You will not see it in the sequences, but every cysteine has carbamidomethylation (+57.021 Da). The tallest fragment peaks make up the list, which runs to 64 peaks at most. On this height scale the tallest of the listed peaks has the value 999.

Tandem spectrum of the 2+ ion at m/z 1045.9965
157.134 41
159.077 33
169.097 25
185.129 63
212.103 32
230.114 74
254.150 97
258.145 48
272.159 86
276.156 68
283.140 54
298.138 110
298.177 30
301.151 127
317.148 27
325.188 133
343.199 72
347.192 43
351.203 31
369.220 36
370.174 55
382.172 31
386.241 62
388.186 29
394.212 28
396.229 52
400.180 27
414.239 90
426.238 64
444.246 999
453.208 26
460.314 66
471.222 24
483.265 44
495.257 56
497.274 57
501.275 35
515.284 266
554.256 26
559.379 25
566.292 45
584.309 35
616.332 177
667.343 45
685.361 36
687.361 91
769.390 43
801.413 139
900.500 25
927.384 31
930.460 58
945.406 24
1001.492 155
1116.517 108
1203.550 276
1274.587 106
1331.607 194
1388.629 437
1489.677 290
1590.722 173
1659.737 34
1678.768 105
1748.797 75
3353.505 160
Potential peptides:
1. ALSAASTTGGASDAENATAPAEK 99%
Modifications: none | Calculated monoisotopic mass: 2089.9764 Da | Bond coverage: 20 of 22 | From protein: calcium/calmodulin-dependent protein kinase (SMACR_04619, A0A8S9A796) | Species: Sordaria macrospora | Stretches of unproven order: A1-L2, E22-K23
Annotated peaks:
157.134 41 a2
159.077 33 internal SA
169.097 25 internal AP
185.129 63 b2
212.103 32 internal SAA-H2O
230.114 74 internal SAA
254.150 97 b3-H2O
258.145 48 y2-H2O
272.159 86 b3
276.156 68 y2
283.140 54 ?
298.138 110 internal PAE
298.177 30 ?
301.151 127 ?
317.148 27 internal SAAS
325.188 133 b4-H2O
343.199 72 b4
347.192 43 y3
351.203 31 ?
369.220 36 ?
370.174 55 ?
382.172 31 ?
386.241 62 a5
388.186 29 ?
394.212 28 ?
396.229 52 b5-H2O
400.180 27 ?
414.239 90 b5
426.238 64 y4-H2O
444.246 999 y4
453.208 26 ?
460.314 66 ?
471.222 24 ?
483.265 44 ?
495.257 56 ?
497.274 57 y5-H2O
501.275 35 ?
515.284 266 y5
554.256 26 ?
559.379 25 ?
566.292 45 ?
584.309 35 b7-H2O
616.332 177 y6
667.343 45 ?
685.361 36 ?
687.361 91 y7
769.390 43 ?
801.413 139 y8
900.500 25 ?
927.384 31 ?
930.460 58 y9
945.406 24 ?
1001.492 155 y10
1116.517 108 y11
1203.550 276 y12
1274.587 106 y13
1331.607 194 y14
1388.629 437 y15
1489.677 290 y16
1590.722 173 y17
1659.737 34 y18-H2O
1678.768 105 ?
1748.797 75 y19
3353.505 160 ?

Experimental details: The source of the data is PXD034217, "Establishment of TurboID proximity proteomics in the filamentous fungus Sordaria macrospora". Taxonomy: Sordaria macrospora. Conditions of this sample: material: mycelium; medium: Sordaria Westergaard's medium with 50 nM biotin and 40 mg/L arginine; time: 4 days growth; treatment: biotin boost 10 µM, 30 min; extract: biotin affinity purification (Strep-Tactin). The protease used was trypsin. The experiment used Q Exactive HF as its mass spectrometer. Fragments with a clear isotope pattern were recalculated as singly charged ions.